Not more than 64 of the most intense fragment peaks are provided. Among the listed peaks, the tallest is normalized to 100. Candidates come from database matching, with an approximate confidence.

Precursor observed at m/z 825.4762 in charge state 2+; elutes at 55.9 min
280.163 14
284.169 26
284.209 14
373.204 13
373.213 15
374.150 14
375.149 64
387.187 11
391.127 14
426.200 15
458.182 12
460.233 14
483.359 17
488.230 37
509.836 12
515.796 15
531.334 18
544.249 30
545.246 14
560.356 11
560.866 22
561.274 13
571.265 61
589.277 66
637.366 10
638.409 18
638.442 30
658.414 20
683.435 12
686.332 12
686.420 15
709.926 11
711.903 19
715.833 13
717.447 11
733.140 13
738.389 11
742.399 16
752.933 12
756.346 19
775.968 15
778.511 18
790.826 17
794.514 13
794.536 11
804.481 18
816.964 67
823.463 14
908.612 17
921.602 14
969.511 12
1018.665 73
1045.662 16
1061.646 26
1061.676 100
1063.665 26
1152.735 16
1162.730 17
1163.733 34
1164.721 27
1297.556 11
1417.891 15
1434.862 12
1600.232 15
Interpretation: TDTGLTPGLLK[Carbamyl]ILHK (prob. 85%)
Mods: carbamylation on K11; Formula: C74H128N20O22; Theoretical neutral mass: 1648.9512 Da; Measured neutral mass: 1648.938 Da
What each peak is:
284.169 y2
794.514 y6
1061.676 y9
531.334 y9++
1162.730 y10
638.409 y11++
717.447 y13++
375.149 b4
488.230 b5
589.277 b6
686.332 b7
969.511 b10
658.414 y12-NH3++
571.265 b6-H2O
816.964 prec-NH3++
373.204 internal TGLT
387.187 internal DTGL

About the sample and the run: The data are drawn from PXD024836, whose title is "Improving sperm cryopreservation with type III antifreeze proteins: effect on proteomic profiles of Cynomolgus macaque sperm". Sample details: organism: Macaca fascicularis; material: sperm. Digestion: trypsin. Spectra were acquired on timsTOF Pro.